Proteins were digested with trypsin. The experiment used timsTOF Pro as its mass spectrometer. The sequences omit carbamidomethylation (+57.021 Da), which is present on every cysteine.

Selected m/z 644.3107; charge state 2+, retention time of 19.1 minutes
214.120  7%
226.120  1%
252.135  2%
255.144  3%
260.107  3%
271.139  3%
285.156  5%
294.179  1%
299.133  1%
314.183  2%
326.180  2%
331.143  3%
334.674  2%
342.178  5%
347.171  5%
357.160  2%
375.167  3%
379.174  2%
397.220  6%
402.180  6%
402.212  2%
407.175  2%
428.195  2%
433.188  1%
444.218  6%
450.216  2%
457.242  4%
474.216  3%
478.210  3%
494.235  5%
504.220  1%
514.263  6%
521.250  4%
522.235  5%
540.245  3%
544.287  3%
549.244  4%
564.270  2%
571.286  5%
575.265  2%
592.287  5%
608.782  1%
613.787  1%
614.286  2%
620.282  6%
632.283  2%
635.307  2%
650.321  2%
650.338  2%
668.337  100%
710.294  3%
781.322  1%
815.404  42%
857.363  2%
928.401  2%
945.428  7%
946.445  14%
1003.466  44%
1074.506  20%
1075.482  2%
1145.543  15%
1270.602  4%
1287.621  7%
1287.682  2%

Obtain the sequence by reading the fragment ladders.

The precursor ion (m/z 644.3107, charge 2+) has a neutral mass of 1286.607 Da.

From a start of water plus a proton (19.018), the y ions read from the C-terminal end:
y2 294.179: +275.161 = possibly F + K (order not shown)
y3 457.242: +163.063 = Y
y4 514.263: +57.021 = G
y5 571.286: +57.023 = G
y6 668.337: +97.051 = P
y7 815.404: +147.067 = F
y8 946.445: +131.041 = M
y9 1003.466: +57.021 = G
y10 1074.506: +71.040 = A
y11 1145.543: +71.037 = A
The gap from the last y ion to the whole peptide (MH+) is 142.07, which corresponds to maybe A + A

b-ion ladder, read starting at the N-terminus, from a single proton (1.007):
b 214.120: +213.113 = possibly G + R, or N + V (order not shown)
b 285.156: +71.036 = A
b 342.178: +57.022 = G
b 620.282: +278.104 = possibly D + Y, or F + M (order not shown)

Putting the steps together: (142.07 Da)AAGMFPGGY(275.161 Da). This is not a full sequence.

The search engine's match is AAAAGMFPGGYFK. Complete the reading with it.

142.07 Da is AA, whose residues add up to 142.074.
275.161 Da is FK, whose residues add up to 275.163.
Peptide mass: 1286.612 Da (calculated).

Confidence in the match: 0.99
Fragment matches: b3 = 214.120, int. AGM = 260.107, int. AAAG = 271.139, b4 = 285.156, y2 = 294.179, a5 = 314.183, int. AAGM = 331.143, y6^2 = 334.674, b5 = 342.178, int. PGGY = 375.167, int. AGMF = 407.175, int. GMFP = 433.188, y3 = 457.242, y4 = 514.263, int. PGGYF = 522.235, y5 = 571.286, a7 = 592.287, b7 = 620.282, prec-H2O^2 = 635.307, y6 = 668.337, y7 = 815.404, y8 = 946.445, y9 = 1003.466, y10 = 1074.506, y11 = 1145.543, prec = 1287.621